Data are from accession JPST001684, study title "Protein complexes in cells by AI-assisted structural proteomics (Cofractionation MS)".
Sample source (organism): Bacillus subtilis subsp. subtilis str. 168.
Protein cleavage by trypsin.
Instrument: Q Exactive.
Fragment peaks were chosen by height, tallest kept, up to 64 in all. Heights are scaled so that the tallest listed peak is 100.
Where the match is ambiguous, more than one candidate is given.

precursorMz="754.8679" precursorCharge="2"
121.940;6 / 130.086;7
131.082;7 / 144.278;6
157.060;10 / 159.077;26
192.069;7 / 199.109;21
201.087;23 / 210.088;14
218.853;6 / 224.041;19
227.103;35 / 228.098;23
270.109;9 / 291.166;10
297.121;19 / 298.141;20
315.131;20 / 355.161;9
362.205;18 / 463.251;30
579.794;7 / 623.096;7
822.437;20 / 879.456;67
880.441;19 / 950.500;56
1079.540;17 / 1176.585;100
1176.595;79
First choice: ASSSPEAGPYVTAGSK, 99%
Error: +3.8 ppm
Intensity explained: 72%
Organism: Bacillus subtilis
Measured neutral mass: 1507.721 Da
Cleavage: one end was not made by the enzyme
Order not shown by the fragments: A1-S2, P9-V11, G14-K16
Peak annotations:
121.940;6 = unknown / 130.086;7 = y1-NH3
131.082;7 = a2 / 144.278;6 = unknown
157.060;10 = unknown / 159.077;26 = b2
192.069;7 = unknown / 199.109;21 = int(PE-CO)
201.087;23 = int(EA) / 210.088;14 = unknown
218.853;6 = unknown / 224.041;19 = unknown
227.103;35 = int(PE) / 228.098;23 = b3-H2O
270.109;9 = unknown / 291.166;10 = y3
297.121;19 = unknown / 298.141;20 = int(PEA)
315.131;20 = b4-H2O / 355.161;9 = int(PEAG)
362.205;18 = y4 / 463.251;30 = y5
579.794;7 = y12-H2O 2+ / 623.096;7 = unknown
822.437;20 = y8 / 879.456;67 = y9
880.441;19 = unknown / 950.500;56 = y10
1079.540;17 = y11 / 1176.585;100 = y12
1176.595;79 = unknown